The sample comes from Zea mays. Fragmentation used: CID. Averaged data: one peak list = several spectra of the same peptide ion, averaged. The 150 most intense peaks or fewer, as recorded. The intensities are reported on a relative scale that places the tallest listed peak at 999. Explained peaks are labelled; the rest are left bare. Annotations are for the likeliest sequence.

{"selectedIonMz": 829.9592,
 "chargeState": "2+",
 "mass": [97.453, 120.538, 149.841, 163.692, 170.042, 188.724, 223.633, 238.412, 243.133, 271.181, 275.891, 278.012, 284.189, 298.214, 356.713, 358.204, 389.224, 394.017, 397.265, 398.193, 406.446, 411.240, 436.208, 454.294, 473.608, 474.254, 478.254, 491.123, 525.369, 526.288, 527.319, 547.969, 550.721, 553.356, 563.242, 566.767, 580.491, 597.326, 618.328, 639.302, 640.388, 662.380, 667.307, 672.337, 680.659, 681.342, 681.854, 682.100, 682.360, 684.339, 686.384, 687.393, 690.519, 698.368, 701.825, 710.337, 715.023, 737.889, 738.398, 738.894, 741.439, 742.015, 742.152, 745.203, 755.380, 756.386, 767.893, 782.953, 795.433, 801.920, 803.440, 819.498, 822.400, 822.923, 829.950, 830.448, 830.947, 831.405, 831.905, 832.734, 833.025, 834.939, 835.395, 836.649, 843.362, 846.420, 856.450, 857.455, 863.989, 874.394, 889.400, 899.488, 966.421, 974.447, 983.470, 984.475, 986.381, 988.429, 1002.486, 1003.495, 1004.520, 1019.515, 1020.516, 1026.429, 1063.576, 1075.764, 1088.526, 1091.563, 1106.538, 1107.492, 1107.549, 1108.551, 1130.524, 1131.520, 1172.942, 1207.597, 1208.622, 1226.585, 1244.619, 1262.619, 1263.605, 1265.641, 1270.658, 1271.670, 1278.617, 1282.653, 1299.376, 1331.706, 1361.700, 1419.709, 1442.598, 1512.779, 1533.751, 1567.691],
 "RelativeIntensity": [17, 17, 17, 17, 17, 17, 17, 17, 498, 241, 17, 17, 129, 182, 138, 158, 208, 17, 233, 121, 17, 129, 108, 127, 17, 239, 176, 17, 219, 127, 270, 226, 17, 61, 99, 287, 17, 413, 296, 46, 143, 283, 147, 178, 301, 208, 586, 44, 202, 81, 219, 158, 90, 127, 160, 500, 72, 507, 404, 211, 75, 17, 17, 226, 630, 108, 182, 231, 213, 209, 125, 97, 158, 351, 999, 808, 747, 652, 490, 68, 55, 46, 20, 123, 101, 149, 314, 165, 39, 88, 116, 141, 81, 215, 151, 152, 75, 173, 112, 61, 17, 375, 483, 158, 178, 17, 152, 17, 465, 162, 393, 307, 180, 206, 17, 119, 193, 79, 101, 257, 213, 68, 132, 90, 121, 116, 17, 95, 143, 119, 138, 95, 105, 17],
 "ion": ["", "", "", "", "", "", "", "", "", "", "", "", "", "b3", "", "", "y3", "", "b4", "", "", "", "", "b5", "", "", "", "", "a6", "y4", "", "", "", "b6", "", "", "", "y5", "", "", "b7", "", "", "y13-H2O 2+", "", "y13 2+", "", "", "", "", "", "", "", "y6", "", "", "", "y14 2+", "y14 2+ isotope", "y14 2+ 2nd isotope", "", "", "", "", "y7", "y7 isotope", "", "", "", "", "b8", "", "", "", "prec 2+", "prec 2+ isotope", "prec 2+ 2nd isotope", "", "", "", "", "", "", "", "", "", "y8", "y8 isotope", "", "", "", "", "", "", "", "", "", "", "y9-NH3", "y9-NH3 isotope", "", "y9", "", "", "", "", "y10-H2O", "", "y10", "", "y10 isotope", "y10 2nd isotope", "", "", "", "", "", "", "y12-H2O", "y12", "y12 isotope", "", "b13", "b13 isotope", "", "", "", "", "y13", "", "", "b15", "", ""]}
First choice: ALLVGVSYTGTAHELK [very high]
Mods: none
Elemental formula: C75H123N19O23
Calculated mass: 1657.9039 Da
Share of listed intensity explained: 43%
Bond coverage: 13 of 15